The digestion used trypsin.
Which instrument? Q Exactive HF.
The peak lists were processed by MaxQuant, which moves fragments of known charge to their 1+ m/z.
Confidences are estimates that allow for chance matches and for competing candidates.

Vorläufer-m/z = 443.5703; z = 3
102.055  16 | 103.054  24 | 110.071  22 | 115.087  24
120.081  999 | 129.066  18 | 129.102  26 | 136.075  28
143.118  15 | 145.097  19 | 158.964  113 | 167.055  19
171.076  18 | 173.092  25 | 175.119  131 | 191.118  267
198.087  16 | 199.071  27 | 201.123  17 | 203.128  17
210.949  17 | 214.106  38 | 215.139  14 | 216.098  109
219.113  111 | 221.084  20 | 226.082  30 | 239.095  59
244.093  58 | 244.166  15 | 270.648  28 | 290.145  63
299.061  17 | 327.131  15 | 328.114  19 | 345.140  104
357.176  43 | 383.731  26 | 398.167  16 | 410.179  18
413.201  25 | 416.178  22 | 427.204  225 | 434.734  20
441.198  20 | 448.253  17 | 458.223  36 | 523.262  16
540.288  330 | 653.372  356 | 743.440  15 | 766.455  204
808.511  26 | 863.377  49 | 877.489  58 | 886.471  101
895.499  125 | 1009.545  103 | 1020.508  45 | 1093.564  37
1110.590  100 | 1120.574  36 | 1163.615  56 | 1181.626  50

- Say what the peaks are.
  y1 +R 175.119 | y2 +D 290.145 | y3 +H 427.204 | y3++ 214.106 | y4 +L 540.288 | y4++ 270.648 | y5 +L 653.372 | y6 +L 766.455 | y6++ 383.731 | y7 +E 895.499 | y7++ 448.253 | y8 +N 1009.545 | y9 +T 1110.590 | y10 +A 1181.626 | b2 +FA 219.113 | y3-NH3 410.179 | y4-NH3 523.262 | y7-H2O 877.489 | y9-NH3 1093.564 | y10-H2O 1163.615 | a2 191.118 | int. AT-CO 145.097 | int. AT 173.092 | int. TN-H2O 198.087 | int. TN 216.098 | int. NE-H2O 226.082 | int. NE 244.093 | int. TNE-H2O 327.131 | int. TNE 345.140 | int. NEL 357.176 | int. ATNE 416.178 | int. TNEL 458.223 | imm(E) 102.055 | imm(H) 110.071 | imm(F) 120.081

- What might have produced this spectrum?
  - FATNELLLHDR	almost certain, 99%

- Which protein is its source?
  Putative S-layer domain protein (NCAV_1577, A0A2K5ASX3), residues 89 to 99.

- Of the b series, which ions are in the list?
  b2.

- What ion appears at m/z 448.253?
  The ion y7++ accounts for m/z 448.253: the last 7 residues (ELLLHDR), charge 2+.